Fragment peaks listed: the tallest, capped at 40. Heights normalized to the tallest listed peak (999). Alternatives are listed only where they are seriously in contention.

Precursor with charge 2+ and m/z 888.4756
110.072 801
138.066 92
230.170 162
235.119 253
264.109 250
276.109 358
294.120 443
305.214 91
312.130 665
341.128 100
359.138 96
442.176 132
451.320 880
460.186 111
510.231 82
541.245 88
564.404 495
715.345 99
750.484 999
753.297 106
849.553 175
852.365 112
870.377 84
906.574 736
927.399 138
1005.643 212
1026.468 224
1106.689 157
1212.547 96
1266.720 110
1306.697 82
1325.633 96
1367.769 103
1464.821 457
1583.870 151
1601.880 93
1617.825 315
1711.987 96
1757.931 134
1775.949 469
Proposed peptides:
#1 SSHPTC(cam)TVGVWIK(tmtpro), 99%
Share of listed intensity explained: 83%
Backbone bonds with an ion: 11 of 12
Residues whose order the peaks leave open: none
Assignments: y1 (451.32), y2 (564.40), y3 (750.48), y4 (849.55), y5 (906.57), y6 (1005.64), y7 (1106.69), y8 (1266.72), y9 (1367.77), y10 (1464.82), y11 (1601.88), b3 (312.13), b5 (510.23), b8 (870.38), b9 (927.40), b10 (1026.47), b11 (1212.55), b12 (1325.63), y11-18 (1583.87), b3-18 (294.12), b7-18 (753.30), b8-18 (852.37), prec (1775.95), int HP (235.12), int PTC(cam)-18 (341.13), int PTC(cam) (359.14), int PTC(cam)T (460.19), Imm-H (110.07), whole tag (305.21)

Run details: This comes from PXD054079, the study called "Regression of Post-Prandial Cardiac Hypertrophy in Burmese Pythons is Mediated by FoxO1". Source species: Python bivittatus. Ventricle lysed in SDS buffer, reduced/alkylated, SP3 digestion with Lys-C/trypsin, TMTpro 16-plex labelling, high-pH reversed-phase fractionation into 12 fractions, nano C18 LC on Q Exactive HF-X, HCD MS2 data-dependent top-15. The sample: material: heart ventricle tissue; mixed: pooled feeding timepoints (TMT multiplex). Proteins were proteolysed with trypsin. Data acquired on Q Exactive HF-X. Fragment peaks have been charge-reduced to 1+ wherever their charge could be determined.